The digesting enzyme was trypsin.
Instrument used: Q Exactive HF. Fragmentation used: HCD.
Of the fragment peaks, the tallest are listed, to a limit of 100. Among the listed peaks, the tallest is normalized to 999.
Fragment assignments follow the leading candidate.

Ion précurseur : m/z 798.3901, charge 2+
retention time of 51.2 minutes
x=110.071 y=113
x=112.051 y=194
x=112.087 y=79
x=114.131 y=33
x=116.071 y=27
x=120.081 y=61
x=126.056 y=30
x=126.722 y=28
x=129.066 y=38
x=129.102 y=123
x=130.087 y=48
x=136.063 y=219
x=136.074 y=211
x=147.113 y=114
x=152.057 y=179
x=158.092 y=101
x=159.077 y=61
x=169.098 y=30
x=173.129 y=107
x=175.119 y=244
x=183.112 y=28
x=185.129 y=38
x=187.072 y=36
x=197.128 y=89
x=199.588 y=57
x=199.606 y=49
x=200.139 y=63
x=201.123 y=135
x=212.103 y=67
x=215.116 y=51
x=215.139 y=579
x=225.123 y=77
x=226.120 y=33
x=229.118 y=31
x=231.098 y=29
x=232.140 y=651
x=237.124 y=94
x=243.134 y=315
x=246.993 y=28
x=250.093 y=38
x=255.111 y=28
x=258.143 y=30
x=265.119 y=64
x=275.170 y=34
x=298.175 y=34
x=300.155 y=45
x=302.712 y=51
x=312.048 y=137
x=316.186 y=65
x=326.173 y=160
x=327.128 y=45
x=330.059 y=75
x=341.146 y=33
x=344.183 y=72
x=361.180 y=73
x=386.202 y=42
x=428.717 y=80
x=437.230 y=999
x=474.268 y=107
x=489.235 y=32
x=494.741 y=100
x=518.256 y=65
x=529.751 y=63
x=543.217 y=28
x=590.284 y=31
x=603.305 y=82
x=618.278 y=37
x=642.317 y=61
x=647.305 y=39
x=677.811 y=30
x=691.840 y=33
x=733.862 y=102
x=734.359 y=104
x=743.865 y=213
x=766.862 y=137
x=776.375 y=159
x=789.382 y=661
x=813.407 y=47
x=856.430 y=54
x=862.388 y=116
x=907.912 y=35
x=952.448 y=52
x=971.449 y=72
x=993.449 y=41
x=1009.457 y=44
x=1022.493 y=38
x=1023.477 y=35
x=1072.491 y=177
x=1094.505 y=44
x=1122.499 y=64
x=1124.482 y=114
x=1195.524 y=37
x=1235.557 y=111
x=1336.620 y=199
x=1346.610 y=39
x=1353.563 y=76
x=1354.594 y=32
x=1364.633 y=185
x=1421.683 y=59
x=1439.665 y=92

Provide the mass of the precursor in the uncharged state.
The neutral mass is 1594.766 Da, from (m/z − 1.00728) × 2.

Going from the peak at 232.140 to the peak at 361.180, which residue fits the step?
The two peaks differ by 129.040; this matches glutamate (E), residue mass 129.043.

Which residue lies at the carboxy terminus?
Arginine [R].

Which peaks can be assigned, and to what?
y1 (175.119), y2 (232.140), y3 (361.180), y4 (474.268), y5 (603.305), y7++ (437.230), y8++ (494.741), y12++ (733.862), b2 (243.134), b3 (344.183), b8 (993.449), b9 (1122.499), b11 (1364.633), b12 (1421.683), y1-NH3 (158.092), y2-NH3 (215.116), y7-NH3 (856.430), y7-NH3++ (428.717), y8-NH3 (971.449), y9-NH3 (1072.491), y10-NH3 (1235.557), y10-NH3++ (618.278), y11-NH3 (1336.620), b2-H2O (225.123), b3-H2O (326.173), b4-H2O (489.235), b5-H2O (590.284), b11-H2O (1346.610), a2 (215.139), a3 (316.186), a9 (1094.505), precursor-H2O++ (789.382), internal EG-CO (159.077), internal EG (187.072), internal TY-CO (237.124), internal TY (265.119), internal IEG (300.155), R-NH3 immonium (112.087), Y immonium (136.074), y12++ isotope (734.359)

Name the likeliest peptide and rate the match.
ELTYTDNREIEGR
Estimated probability: 0.99

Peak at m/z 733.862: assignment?
m/z 733.862 corresponds to y12++, i.e. the last 12 residues (LTYTDNREIEGR), charge 2+.

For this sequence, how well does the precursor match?
The calculated m/z is 798.3866, so the error is +4.3 ppm.

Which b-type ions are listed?
b2, b3, b8, b9, b11 and b12.

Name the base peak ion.
m/z 437.230 is labelled y7++, which refers to the last 7 residues (NREIEGR), charge 2+.